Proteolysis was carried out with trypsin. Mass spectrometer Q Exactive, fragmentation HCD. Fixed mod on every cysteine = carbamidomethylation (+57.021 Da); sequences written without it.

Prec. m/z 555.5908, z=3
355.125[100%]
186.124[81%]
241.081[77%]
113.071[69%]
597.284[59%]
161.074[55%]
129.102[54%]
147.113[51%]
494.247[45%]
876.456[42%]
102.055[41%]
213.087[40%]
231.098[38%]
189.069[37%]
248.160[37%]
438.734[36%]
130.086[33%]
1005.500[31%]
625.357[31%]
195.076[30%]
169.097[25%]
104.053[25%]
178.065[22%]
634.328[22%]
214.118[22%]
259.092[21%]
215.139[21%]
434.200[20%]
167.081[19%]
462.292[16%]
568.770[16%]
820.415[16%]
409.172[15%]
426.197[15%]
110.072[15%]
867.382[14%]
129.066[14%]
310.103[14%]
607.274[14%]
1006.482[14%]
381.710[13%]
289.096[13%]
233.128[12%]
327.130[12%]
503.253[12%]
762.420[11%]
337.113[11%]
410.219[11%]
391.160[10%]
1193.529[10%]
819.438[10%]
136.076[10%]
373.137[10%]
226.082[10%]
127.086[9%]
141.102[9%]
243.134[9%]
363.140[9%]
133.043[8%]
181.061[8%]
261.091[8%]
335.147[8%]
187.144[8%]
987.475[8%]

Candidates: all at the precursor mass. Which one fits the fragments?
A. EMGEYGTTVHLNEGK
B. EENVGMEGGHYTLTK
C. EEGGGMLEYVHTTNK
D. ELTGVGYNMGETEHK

Answer: B
Ion types: b and y; matched: 2 for A, 16 for B, 3 for C and 2 for D.

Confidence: 99%
Assigned peaks:
147.113,y1
248.160,y2
462.292,y4
625.357,y5
762.420,y6
381.710,y6²⁺
819.438,y7
410.219,y7²⁺
876.456,y8
438.734,y8²⁺
1005.500,y9
503.253,y9²⁺
568.770,y10²⁺
597.284,y11²⁺
259.092,b2
373.137,b3
129.102,y1-H2O
130.086,y1-NH3
494.247,y9-H2O²⁺
241.081,b2-H2O
355.125,b3-H2O
102.055,a1
231.098,a2
161.074,int(GM-CO)
186.124,int(NV-CO)
187.144,int(TL-CO)
189.069,int(GM)
214.118,int(NV)
215.139,int(TL)
261.091,int(ME)
104.053,Imm-M
110.072,Imm-H
136.076,Imm-Y